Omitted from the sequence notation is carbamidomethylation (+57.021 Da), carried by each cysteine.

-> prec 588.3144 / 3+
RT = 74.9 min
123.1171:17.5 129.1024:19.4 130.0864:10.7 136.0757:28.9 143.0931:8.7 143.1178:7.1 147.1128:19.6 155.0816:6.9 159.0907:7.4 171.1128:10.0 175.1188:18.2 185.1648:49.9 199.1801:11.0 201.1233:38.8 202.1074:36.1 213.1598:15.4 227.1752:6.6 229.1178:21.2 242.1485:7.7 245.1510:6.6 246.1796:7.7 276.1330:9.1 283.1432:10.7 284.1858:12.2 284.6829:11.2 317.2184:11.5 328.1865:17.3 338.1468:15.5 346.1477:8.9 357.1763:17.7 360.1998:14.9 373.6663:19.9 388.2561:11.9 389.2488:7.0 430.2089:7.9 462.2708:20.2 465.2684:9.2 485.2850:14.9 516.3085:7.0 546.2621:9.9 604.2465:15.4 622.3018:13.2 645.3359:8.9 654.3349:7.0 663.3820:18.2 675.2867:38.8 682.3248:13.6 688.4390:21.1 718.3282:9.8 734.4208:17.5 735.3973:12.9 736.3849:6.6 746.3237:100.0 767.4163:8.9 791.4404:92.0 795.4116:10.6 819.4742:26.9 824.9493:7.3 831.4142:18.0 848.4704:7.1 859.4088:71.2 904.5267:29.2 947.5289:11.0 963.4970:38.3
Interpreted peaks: y1 at 147.1128, y2 at 246.1796, y3 at 317.2184, y4 at 388.2561, y5 at 516.3085, y6 at 663.3820, y7 at 734.4208, y8 at 791.4404, y9 at 904.5267, b6 at 604.2465, b7 at 675.2867, b7++ at 338.1468, b8 at 746.3237, b8++ at 373.6663, b9 at 859.4088, b9++ at 430.2089, y1-H2O at 129.1024, y1-NH3 at 130.0864, y17-NH3++ at 795.4116, b8-CH4SO at 682.3248, a8 at 718.3282, a9 at 831.4142, int(LG-CO) at 143.1178, int(LG) at 171.1128, int(IL-CO) at 199.1801, int(IL) at 227.1752, int(LGA) at 242.1485, int(FQ) at 276.1330
Suggested sequence: RDM[Oxidation]GGAAAILGAFQAAVK
Estimated confidence: confident
Alternative assignments: none
Mods: oxidation on M3 | Molecular formula: C76H127N23O23S | Explained intensity: 52% | Backbone bonds with an ion: 12 of 17 | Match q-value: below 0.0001
Likely co-fragmented peptide: DLQMVSITLR (2+), giving y1 at 175.1188, b2 at 229.1178, b3 at 357.1763, y3 at 389.2488, y6 at 688.4390, y7 at 819.4742, y8 at 947.5289

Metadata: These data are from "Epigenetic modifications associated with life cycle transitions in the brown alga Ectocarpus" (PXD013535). The sample derives from Ectocarpus siliculosus. Experimental condition: strain: Ec32; material: histones from isolated nuclei; extract: acid-extracted histones, SDS-PAGE gel band, protease digest. The protease used was trypsin. These are HCD spectra acquired on Q Exactive HF-X.